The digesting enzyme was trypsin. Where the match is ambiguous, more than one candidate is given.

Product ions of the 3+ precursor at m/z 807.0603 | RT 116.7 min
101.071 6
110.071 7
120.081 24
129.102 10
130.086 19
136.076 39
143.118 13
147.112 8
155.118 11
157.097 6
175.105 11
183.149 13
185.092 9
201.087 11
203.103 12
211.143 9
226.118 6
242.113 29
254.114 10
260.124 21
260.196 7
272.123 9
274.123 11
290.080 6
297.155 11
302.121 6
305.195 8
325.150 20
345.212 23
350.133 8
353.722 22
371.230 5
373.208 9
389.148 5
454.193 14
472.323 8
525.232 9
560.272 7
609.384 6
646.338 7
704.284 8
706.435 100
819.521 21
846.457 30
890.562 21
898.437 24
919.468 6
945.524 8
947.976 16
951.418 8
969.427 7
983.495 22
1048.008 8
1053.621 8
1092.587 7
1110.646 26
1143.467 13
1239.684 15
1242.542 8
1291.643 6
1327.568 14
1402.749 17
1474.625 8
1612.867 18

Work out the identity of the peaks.
- 846.457: y7
- 120.081: imm. F
- 898.437: y15²⁺
- 983.495: y17²⁺
- 325.150: b4
- 130.086: y1-NH3
- 947.976: y16²⁺
- 1327.568: b13
- 454.193: b5
- 297.155: a4
- 129.102: y1-H2O
- 254.114: b3
- 525.232: b6
- 272.123: internal AAE
- 945.524: y8
- 147.112: y1
- 1048.008: y18²⁺
- 1474.625: b14
- 1092.587: y9
- 646.338: y5
- 260.196: y2
- 226.118: a3
- 1291.643: y11-NH3
- 101.071: imm. Q
- 371.230: y3-H2O

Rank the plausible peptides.
- (pyro)-QAAAEAVSERDTDFVSLQEELK - firm, 99%

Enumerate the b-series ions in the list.
b3, b4, b5, b6, b13 and b14.

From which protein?
Sarcolemmal membrane-associated protein (Slmap, Q3URD3), residues 606 to 627.

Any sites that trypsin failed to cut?
Yes, 1: after R10.